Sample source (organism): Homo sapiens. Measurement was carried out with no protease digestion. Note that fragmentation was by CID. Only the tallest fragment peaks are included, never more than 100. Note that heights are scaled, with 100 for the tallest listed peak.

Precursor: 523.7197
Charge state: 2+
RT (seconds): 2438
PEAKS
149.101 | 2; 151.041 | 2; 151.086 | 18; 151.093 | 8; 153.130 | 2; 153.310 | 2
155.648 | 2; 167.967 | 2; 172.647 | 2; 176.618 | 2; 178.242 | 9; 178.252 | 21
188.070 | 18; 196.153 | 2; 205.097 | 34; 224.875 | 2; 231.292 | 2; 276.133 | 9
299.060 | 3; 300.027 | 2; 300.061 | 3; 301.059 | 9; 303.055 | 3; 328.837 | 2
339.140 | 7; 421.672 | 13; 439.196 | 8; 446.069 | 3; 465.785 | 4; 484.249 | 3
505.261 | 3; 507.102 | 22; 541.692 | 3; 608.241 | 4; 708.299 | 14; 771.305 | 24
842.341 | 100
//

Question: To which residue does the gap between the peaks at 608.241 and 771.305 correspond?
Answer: Subtraction gives 163.064, which matches the residue mass of tyrosine (Y) (163.063).

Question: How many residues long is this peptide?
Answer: 9 amino acid residues.

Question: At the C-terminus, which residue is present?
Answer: That is tryptophan (W).

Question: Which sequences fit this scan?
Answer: HSNPGDYAW
Chance of being right: 0.99
Could also be: none

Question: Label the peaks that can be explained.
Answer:
y1	205.097
y2	276.133
b3	339.140
b8 2+	421.672
y3	439.196
b6	608.241
y6	708.299
b7	771.305
b8	842.341

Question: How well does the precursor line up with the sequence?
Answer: That is an error of -0.5 ppm, since the calculated m/z is 523.7200.

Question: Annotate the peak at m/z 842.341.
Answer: mz=842.341; ion=b8; description=the first 8 residues (HSNPGDYA), charge 1+

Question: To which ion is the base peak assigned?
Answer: m/z 842.341 is labelled b8, which refers to the first 8 residues (HSNPGDYA), charge 1+.

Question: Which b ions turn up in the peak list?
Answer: b3, b6, b7 and b8.